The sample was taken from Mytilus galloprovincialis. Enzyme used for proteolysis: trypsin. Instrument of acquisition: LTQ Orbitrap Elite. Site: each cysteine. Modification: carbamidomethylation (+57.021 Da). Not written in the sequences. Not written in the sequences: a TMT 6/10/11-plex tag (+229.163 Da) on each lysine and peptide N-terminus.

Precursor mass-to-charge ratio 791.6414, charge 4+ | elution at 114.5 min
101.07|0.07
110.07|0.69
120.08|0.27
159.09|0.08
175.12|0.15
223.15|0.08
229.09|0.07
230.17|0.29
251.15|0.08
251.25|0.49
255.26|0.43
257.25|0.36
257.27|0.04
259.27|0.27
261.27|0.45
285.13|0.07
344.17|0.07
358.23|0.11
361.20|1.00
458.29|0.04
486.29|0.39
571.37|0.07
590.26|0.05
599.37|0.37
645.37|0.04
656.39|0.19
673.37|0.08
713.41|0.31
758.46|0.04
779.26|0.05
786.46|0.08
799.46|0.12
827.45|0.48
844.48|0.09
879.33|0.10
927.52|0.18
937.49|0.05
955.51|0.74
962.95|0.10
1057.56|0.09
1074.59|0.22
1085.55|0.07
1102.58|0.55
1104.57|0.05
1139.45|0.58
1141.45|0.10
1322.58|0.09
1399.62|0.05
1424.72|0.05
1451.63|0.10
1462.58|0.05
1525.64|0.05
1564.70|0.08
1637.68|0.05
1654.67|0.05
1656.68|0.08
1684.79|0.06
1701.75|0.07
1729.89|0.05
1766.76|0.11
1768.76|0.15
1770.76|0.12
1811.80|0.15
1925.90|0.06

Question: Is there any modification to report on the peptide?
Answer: No, nothing to report.

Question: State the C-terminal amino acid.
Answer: R, arginine.

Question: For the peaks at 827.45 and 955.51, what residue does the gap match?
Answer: They sit 128.06 apart, and that matches glutamine (Q) (residue mass 128.06).

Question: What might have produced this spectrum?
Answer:
1. QQIGGNQFHLEEGKPYCENDWR (99%)

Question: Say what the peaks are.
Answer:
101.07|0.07 imm. Q
110.07|0.69 imm. H
120.08|0.27 imm. F
159.09|0.08 imm. W
175.12|0.15 y1
223.15|0.08 internal HL-28
229.09|0.07 internal GGN
230.17|0.29 whole tag
251.15|0.08 internal HL
251.25|0.49 none
255.26|0.43 none
257.25|0.36 none
257.27|0.04 none
259.27|0.27 none
261.27|0.45 none
285.13|0.07 internal FH
344.17|0.07 y2-17
358.23|0.11 b1
361.20|1.00 y2
458.29|0.04 a2
486.29|0.39 b2
571.37|0.07 a3
590.26|0.05 y4
599.37|0.37 b3
645.37|0.04 none
656.39|0.19 b4
673.37|0.08 internal EEGK
713.41|0.31 b5
758.46|0.04 none
779.26|0.05 internal PYCEND
786.46|0.08 none
799.46|0.12 a6
827.45|0.48 b6
844.48|0.09 none
879.33|0.10 y6
927.52|0.18 a7
937.49|0.05 b7-18
955.51|0.74 b7
962.95|0.10 y13^2+
1057.56|0.09 none
1074.59|0.22 a8
1085.55|0.07 b8-17
1102.58|0.55 b8
1104.57|0.05 none
1139.45|0.58 y8
1141.45|0.10 none
1322.58|0.09 none
1399.62|0.05 none
1424.72|0.05 none
1451.63|0.10 none
1462.58|0.05 none
1525.64|0.05 none
1564.70|0.08 none
1637.68|0.05 none
1654.67|0.05 none
1656.68|0.08 none
1684.79|0.06 none
1701.75|0.07 none
1729.89|0.05 none
1766.76|0.11 none
1768.76|0.15 none
1770.76|0.12 none
1811.80|0.15 none
1925.90|0.06 none

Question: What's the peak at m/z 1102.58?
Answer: Ion b8 is the peak at m/z 1102.58: the first 8 residues (QQIGGNQF), charge 1+.

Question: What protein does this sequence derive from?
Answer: LIM domain-binding protein 3 (MGAL_10B062920, A0A8B6DNG4), residues 401 to 422.

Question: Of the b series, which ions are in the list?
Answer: b1, b2, b3, b4, b5, b6, b7 and b8.

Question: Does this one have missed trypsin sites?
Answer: There are none.